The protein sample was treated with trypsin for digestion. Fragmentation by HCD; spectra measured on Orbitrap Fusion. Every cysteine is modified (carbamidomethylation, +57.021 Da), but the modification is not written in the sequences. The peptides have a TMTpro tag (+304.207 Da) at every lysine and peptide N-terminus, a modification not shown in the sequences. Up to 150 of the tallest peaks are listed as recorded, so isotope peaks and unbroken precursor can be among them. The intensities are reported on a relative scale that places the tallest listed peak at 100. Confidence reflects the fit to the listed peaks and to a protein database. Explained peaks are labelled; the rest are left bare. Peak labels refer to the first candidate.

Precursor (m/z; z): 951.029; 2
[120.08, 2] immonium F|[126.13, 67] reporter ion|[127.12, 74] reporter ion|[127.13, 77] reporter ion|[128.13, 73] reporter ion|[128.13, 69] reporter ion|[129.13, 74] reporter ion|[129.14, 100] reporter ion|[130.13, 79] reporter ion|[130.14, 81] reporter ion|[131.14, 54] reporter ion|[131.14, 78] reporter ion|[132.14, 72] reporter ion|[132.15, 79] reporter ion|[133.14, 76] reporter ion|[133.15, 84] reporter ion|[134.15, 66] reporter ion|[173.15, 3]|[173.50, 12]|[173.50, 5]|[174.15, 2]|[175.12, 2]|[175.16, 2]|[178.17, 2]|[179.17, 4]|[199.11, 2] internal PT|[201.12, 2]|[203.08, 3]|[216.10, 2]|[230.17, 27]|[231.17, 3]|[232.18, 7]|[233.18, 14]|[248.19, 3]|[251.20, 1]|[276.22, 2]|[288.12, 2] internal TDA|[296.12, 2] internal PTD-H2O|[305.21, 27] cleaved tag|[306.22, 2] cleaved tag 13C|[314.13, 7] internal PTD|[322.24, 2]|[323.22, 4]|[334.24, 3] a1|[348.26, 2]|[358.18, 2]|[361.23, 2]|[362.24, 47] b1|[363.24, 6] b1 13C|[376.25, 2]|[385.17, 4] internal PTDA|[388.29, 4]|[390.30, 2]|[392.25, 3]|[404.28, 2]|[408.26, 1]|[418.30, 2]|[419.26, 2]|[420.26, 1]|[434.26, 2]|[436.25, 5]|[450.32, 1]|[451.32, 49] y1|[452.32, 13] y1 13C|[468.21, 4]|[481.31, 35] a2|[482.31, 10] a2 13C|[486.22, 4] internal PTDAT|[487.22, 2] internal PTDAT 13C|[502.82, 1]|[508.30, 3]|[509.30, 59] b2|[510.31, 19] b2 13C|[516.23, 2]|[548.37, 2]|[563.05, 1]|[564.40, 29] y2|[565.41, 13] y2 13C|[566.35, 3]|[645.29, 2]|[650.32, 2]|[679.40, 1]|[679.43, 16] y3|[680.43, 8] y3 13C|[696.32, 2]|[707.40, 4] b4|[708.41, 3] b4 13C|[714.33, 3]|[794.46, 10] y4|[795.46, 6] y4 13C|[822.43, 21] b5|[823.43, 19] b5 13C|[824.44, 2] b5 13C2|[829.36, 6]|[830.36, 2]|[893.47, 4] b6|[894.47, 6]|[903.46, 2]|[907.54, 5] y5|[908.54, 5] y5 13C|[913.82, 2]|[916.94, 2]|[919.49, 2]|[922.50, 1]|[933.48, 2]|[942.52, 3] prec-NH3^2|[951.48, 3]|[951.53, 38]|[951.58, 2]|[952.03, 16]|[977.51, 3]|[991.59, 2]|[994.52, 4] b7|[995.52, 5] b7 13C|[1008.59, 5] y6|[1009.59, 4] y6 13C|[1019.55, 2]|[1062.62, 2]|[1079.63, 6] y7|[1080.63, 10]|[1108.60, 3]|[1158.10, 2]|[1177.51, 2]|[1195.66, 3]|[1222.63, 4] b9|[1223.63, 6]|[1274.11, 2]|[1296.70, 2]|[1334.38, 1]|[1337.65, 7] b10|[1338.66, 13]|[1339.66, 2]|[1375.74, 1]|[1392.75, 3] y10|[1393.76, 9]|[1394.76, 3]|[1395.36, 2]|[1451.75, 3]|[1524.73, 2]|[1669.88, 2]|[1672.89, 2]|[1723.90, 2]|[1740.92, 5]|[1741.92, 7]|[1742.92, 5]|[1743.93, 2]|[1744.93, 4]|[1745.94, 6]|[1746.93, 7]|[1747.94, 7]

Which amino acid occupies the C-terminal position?
Lysine, K.

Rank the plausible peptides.
GFPTDATLDDIK
Certainty: 99%

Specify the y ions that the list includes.
y1, y2, y3, y4, y5, y6, y7 and y10.